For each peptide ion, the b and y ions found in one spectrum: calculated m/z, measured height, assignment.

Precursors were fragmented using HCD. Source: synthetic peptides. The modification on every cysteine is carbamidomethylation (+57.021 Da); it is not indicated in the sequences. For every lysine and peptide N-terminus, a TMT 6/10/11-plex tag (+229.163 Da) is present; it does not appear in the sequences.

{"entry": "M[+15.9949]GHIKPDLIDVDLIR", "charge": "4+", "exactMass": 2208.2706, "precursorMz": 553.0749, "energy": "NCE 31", "peaks": [[1168.657,17,"y10"],[1071.604,5,"y9"],[956.578,15,"y8"],[905.003,2,"b12^2"],[843.493,19,"y7"],[820.003,6,"y12^2"],[797.955,10,"b10^2"],[763.461,19,"y11^2"],[740.442,5,"b9^2"],[730.409,81,"y6"],[683.899,19,"b8^2"],[627.357,16,"b7^2"],[615.382,30,"y5"],[603.671,7,"b12^3"],[584.832,16,"y10^2"],[571.286,19,"b3"],[565.329,3,"b11^3"],[532.306,35,"b10^3"],[521.318,75,"b5^2"],[516.314,40,"y4"],[493.963,17,"b9^3"],[456.269,60,"b8^3"],[434.227,2,"b2"],[422.250,2,"y7^2"],[418.574,100,"b7^3"],[401.287,26,"y3"],[377.206,1,"b1"],[347.881,59,"b5^3"],[342.689,10,"b4^2"],[308.195,2,"y5^2"],[288.203,6,"y2"],[286.147,28,"b3^2"],[175.119,11,"y1"]]}

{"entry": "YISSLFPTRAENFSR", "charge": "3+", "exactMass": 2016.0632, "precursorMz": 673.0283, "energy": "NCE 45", "peaks": [[1337.696,3,"y11"],[1077.544,3,"y9"],[940.534,13,"b6"],[812.926,4,"y14^2"],[804.933,7,"b12^2"],[793.466,28,"b5"],[756.384,10,"y13^2"],[747.911,6,"b11^2"],[723.342,27,"y6"],[680.382,100,"b4"],[652.305,8,"y5"],[647.871,3,"b9^2"],[593.350,56,"b3"],[539.275,8,"y9^2"],[523.262,28,"y4"],[506.318,42,"b2"],[440.225,2,"y7^2"],[409.219,27,"y3"],[393.234,71,"b1"],[262.151,10,"y2"],[175.119,78,"y1"]]}

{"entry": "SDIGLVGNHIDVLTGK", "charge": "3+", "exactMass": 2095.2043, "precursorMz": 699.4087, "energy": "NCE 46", "peaks": [[985.552,40,"b8"],[974.608,5,"y7"],[871.509,27,"b7"],[861.524,19,"y6"],[814.487,33,"b6"],[746.497,13,"y5"],[715.419,96,"b5"],[675.864,7,"b11^2"],[647.429,27,"y4"],[602.335,100,"b4"],[561.809,9,"b9^2"],[545.313,24,"b3"],[534.345,48,"y3"],[433.297,40,"y2"],[432.229,80,"b2"],[376.276,20,"y1"],[317.202,10,"b1"]]}

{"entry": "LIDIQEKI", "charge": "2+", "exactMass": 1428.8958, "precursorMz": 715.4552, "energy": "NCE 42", "peaks": [[1087.656,16,"y7"],[974.572,20,"y6"],[941.551,13,"b6"],[859.545,26,"y5"],[812.508,19,"b5"],[746.461,20,"y4"],[684.449,22,"b4"],[649.908,8,"b7^2"],[571.365,100,"b3"],[489.360,28,"y2"],[456.338,24,"b2"],[343.254,72,"b1"]]}

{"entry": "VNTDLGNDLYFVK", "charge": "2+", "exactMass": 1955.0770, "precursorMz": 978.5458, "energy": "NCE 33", "peaks": [[1481.747,2,"b11"],[1412.762,1,"y10"],[1334.679,6,"b10"],[1297.735,9,"y9"],[1184.651,9,"y8"],[1171.616,10,"b9"],[1127.630,3,"y7"],[1058.532,27,"b8"],[1013.587,4,"y6"],[943.505,5,"b7"],[898.560,21,"y5"],[829.462,6,"b6"],[785.476,14,"y4"],[772.440,13,"b5"],[659.356,55,"b4"],[622.413,31,"y3"],[544.329,10,"b3"],[475.344,36,"y2"],[443.282,21,"b2"],[376.276,100,"y1"],[329.239,54,"b1"]]}

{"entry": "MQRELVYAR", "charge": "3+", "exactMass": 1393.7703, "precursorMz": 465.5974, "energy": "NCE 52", "peaks": [[887.497,1,"b5"],[774.413,2,"b4"],[750.414,4,"y6"],[621.372,8,"y5"],[508.288,16,"y4"],[493.786,1,"b6^2"],[489.269,21,"b2"],[444.252,9,"b5^2"],[409.219,24,"y3"],[387.710,31,"b4^2"],[361.211,53,"b1"],[323.189,24,"b3^2"],[246.156,18,"y2"],[175.119,100,"y1"]]}

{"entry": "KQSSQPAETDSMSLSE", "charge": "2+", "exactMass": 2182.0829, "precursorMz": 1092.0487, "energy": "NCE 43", "peaks": [[1185.699,14,"b7"],[1017.609,100,"b5"],[889.551,41,"b4"],[809.428,14,"b11^2"],[802.519,24,"b3"],[765.912,83,"b10^2"],[715.487,21,"b2"],[708.398,17,"b9^2"],[657.875,90,"b8^2"],[587.428,67,"b1"],[235.092,34,"y2"],[148.060,16,"y1"]]}

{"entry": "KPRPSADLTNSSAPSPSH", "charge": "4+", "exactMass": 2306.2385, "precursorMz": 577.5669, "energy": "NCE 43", "peaks": [[769.956,20,"b10^2"],[712.935,13,"b9^2"],[662.411,18,"b8^2"],[605.869,100,"b7^2"],[595.283,3,"y6"],[587.428,9,"b1"],[548.356,3,"b6^2"],[524.246,16,"y5"],[513.640,5,"b10^3"],[475.626,6,"b9^3"],[441.943,6,"b8^3"],[427.194,12,"y4"],[420.795,2,"b3^2"],[404.248,55,"b7^3"],[340.162,32,"y3"],[294.218,4,"b1^2"],[262.627,8,"y5^2"],[243.109,12,"y2"],[156.077,66,"y1"]]}

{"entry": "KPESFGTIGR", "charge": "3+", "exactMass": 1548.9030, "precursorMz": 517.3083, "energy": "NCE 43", "peaks": [[1104.645,2,"b6"],[963.489,100,"y9"],[866.437,14,"y8"],[737.394,46,"y7"],[688.403,12,"b9^2"],[659.892,3,"b8^2"],[650.362,17,"y6"],[603.350,34,"b7^2"],[587.428,25,"b1"],[552.826,72,"b6^2"],[524.316,22,"b5^2"],[503.294,31,"y5"],[482.248,2,"y9^2"],[450.781,34,"b4^2"],[446.272,10,"y4"],[407.265,39,"b3^2"],[345.224,12,"y3"],[342.744,4,"b2^2"],[294.218,47,"b1^2"],[232.140,15,"y2"],[175.119,71,"y1"]]}

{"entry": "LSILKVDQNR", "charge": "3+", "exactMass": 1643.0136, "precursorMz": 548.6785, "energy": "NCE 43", "peaks": [[1301.774,2,"y9"],[1101.658,2,"y7"],[988.574,2,"y6"],[735.458,9,"b9^2"],[678.437,3,"b8^2"],[656.454,14,"b4"],[651.391,14,"y9^2"],[631.316,9,"y5"],[614.407,43,"b7^2"],[607.875,4,"y8^2"],[556.894,8,"b6^2"],[551.333,6,"y7^2"],[543.370,27,"b3"],[532.247,10,"y4"],[507.360,47,"b5^2"],[494.790,4,"y6^2"],[430.286,35,"b2"],[417.220,100,"y3"],[343.254,27,"b1"],[289.162,6,"y2"],[175.119,46,"y1"]]}